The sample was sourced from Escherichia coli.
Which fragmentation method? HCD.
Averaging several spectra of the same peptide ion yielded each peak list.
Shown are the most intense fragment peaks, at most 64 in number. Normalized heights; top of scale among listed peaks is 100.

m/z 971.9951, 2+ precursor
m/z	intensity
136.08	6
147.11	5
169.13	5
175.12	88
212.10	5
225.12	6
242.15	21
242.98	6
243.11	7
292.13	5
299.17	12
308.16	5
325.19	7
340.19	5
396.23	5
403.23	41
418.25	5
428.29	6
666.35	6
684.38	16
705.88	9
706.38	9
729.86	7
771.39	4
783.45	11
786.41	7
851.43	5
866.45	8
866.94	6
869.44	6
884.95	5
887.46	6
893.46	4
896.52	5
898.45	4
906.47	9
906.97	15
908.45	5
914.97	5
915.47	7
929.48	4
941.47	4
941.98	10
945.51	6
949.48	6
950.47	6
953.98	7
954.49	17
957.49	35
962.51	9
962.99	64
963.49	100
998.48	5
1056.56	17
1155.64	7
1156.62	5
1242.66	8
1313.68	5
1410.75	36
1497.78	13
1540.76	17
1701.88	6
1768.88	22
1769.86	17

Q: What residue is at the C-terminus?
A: Arginine (R).

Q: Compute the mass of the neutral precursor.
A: The neutral mass is 1941.976 Da, from (m/z − 1.00728) × 2.

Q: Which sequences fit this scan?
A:
1) NPIASEKEEGTRLDLDR (99%)

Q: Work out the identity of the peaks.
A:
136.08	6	?
147.11	5	?
169.13	5	?
175.12	88	y1
212.10	5	b2
225.12	6	?
242.15	21	?
242.98	6	?
243.11	7	?
292.13	5	?
299.17	12	?
308.16	5	b3-17
325.19	7	b3
340.19	5	?
396.23	5	b4
403.23	41	y3
418.25	5	?
428.29	6	?
666.35	6	y11^2
684.38	16	?
705.88	9	?
706.38	9	?
729.86	7	?
771.39	4	?
783.45	11	?
786.41	7	?
851.43	5	b8-18
866.45	8	y15^2
866.94	6	y15^2 isotope
869.44	6	b8
884.95	5	b16^2
887.46	6	?
893.46	4	?
896.52	5	?
898.45	4	?
906.47	9	y16-17^2
906.97	15	y16-17^2 isotope
908.45	5	?
914.97	5	y16^2
915.47	7	y16^2 isotope
929.48	4	?
941.47	4	?
941.98	10	?
945.51	6	y8
949.48	6	?
950.47	6	?
953.98	7	?
954.49	17	?
957.49	35	?
962.51	9	?
962.99	64	precursor-18^2
963.49	100	precursor-17^2
998.48	5	b9
1056.56	17	y9-18
1155.64	7	?
1156.62	5	?
1242.66	8	?
1313.68	5	y11-18
1410.75	36	?
1497.78	13	?
1540.76	17	b14
1701.88	6	?
1768.88	22	b16
1769.86	17	b16 isotope

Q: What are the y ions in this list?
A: y1, y3, y8, y11, y15 and y16.